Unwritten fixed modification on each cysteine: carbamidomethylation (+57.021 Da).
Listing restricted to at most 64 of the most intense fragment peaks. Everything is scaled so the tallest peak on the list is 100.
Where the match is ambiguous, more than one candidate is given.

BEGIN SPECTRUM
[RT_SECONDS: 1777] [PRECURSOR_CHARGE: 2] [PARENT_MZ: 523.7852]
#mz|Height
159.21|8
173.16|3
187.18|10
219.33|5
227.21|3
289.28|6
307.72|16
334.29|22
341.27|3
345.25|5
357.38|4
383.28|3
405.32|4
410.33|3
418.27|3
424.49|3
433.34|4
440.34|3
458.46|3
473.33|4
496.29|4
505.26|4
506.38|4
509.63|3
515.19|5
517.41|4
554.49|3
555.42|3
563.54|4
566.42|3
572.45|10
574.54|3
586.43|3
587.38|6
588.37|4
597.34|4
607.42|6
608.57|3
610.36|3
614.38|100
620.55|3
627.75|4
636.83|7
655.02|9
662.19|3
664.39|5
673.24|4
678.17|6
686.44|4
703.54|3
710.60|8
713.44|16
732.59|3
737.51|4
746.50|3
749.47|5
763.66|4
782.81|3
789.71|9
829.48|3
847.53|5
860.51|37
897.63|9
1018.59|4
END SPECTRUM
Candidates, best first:
1. SVFVPVEGGR	0.99
Modifications: none | Share of listed intensity explained: 51% | Cleavages seen: 6 of 9
Fragment assignments:
ion	m/z
a2	159.21
b2	187.18
y3	289.28
y6++	307.72
b3	334.29
a4	405.32
y4	418.27
b4	433.34
y5	517.41
y6-NH3	597.34
y6	614.38
y7	713.44
y8	860.51

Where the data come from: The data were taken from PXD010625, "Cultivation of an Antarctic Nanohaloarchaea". Recorded for this sample: run type: fraction series; organism: Candidatus Nanohaloarchaeum antarcticus with Halorubrum lacusprofundi (enrichment co-culture); material: cells (whole cell protein extract); extract: SDS-PAGE gel slice, in-gel trypsin digest; fraction: gel slice 52-95 kDa. Digest: trypsin. Data were collected on Orbitrap Fusion Lumos. Fragment m/z values are accurate only to about 0.5.